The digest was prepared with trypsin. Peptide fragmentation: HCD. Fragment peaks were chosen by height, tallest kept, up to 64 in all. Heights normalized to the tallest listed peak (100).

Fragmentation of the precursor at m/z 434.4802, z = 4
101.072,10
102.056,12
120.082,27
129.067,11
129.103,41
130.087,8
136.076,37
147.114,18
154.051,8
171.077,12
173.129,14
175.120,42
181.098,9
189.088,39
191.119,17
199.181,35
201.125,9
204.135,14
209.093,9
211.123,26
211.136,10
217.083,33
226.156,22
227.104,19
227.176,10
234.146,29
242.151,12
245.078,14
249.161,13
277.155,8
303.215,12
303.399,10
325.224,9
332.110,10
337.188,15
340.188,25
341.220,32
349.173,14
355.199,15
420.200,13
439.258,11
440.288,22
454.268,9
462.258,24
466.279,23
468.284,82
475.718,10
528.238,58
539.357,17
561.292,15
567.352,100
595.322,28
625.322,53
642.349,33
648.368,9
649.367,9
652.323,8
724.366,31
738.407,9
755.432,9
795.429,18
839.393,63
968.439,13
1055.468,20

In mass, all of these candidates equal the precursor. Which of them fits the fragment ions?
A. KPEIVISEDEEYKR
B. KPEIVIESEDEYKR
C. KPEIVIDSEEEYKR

A, peptide KPEIVISEDEEYKR.

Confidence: very high
Peak identities: {"Imm-E": 102.056, "Imm-Y": 136.076, "internal-IS-CO": 173.129, "y1": 175.120, "internal-SE-CO": 189.088, "internal-IS": 201.125, "internal-PE-H2O": 209.093, "internal-SE": 217.083, "b2": 226.156, "internal-PE": 227.104, "internal-ED": 245.078, "y2": 303.215, "internal-SED": 332.110, "b3-H2O": 337.188, "internal-PEI": 340.188, "b3": 355.199, "y6^2": 420.200, "internal-PEIV": 439.258, "y3": 466.279, "b4": 468.284, "y7-H2O^2": 475.718, "y8^2": 528.238, "a5": 539.357, "b5": 567.352, "y4": 595.322, "y5": 724.366, "y6": 839.393, "y7": 968.439, "y8": 1055.468}
Likely interfering peptide: LLSDVPPK [z=2] - y1 147.114, b2 227.176, y3 341.220, y4 440.288, y6 642.349, y7 755.432